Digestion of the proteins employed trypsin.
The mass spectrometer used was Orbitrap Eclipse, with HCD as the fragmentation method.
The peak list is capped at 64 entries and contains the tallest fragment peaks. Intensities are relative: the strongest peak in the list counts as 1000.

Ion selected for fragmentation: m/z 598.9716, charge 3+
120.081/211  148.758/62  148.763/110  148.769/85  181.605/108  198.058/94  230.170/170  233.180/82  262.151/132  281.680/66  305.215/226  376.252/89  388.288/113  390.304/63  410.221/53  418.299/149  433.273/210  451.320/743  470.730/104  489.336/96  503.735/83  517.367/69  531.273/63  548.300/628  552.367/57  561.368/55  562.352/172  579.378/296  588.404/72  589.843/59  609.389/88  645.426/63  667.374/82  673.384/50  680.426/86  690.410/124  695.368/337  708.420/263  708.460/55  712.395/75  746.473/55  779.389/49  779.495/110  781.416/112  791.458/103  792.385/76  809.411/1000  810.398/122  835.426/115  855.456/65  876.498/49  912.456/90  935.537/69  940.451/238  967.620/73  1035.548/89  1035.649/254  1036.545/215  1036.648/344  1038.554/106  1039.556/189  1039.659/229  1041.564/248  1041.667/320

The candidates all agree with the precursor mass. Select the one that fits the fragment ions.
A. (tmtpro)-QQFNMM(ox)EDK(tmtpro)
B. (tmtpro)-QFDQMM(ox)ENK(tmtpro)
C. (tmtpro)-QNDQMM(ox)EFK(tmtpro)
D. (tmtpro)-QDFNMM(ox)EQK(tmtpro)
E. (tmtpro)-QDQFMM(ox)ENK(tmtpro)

Answer: D, (tmtpro)-QDFNMM(ox)EQK(tmtpro).

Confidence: 0.99
Annotation:
* 120.08 = imm(F)
* 281.68 = y2-NH3 2+
* 305.22 = whole tag
* 433.27 = b1
* 451.32 = y1
* 531.27 = b2-NH3
* 548.30 = b2
* 561.37 = y2-H2O
* 562.35 = y2-NH3
* 579.38 = y2
* 667.37 = a3
* 690.41 = y3-H2O
* 695.37 = b3
* 708.42 = y3
* 781.42 = a4
* 791.46 = y4-CH4SO
* 792.39 = b4-NH3
* 809.41 = b4
* 855.46 = y4
* 912.46 = a5
* 940.45 = b5
* 1036.55 = y6-CH4SO